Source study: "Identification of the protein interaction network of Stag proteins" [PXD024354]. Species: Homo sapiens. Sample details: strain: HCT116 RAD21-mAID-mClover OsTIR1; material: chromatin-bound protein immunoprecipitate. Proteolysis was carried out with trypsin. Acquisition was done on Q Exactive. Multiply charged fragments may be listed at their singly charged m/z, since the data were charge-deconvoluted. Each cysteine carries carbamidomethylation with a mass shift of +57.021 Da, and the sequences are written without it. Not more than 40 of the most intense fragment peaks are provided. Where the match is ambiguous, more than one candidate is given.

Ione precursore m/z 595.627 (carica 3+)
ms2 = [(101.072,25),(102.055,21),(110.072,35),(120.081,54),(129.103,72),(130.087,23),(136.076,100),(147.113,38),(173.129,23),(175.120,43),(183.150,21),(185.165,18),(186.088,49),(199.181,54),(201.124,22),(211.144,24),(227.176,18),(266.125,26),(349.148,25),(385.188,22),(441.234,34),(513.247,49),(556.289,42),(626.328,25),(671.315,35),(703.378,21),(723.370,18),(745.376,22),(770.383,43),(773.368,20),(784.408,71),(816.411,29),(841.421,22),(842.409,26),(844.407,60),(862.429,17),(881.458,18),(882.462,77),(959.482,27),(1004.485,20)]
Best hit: NNRQPYAVSELAGHQT [0.85]; else something else [0.15]
Chemical formula: C75H117N25O26; Calculated monoisotopic mass: 1783.8602 Da; Protein match: Large ribosomal subunit protein uL4 (RPL4, P36578); Residues: 47-62; Stretches of unproven order: N1-R3, P5-Y6, S9-E10, L11-T16
Peaks accounted for: 626.328 (y(6)), 842.409 (y(8)), 385.188 (b(3)), 513.247 (b(4)), 773.368 (b(6)), 844.407 (b(7)), 102.055 (y(1)-18), 770.383 (y(14)-17^2), 745.376 (a(6)), 816.411 (a(7)), 266.125 (internal AGH), 101.072 (imm Q), 110.072 (imm H), 136.076 (imm Y)